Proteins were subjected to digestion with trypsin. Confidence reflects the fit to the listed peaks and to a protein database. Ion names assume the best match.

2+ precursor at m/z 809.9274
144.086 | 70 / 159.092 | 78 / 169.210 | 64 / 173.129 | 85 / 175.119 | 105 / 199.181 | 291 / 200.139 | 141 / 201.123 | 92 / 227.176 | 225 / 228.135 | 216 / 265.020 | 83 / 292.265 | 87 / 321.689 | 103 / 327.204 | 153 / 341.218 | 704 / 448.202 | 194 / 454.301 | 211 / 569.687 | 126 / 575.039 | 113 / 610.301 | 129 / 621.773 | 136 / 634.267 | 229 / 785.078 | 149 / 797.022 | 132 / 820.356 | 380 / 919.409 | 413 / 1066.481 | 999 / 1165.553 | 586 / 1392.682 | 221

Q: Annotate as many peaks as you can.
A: y4 448.202, y6 +AD 634.267, y7 +W 820.356, y8 +V 919.409, y9 +F 1066.481, y10 +V 1165.553, y12 +NL 1392.682, b2 +IL 227.176, b3 +N 341.218, b4 +L 454.301, a2 199.181, int LN-CO 200.139, int LN 228.135, int NLV 327.204, imm W 159.092

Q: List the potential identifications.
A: ILNLVFVWADDGEK
P(correct): 99%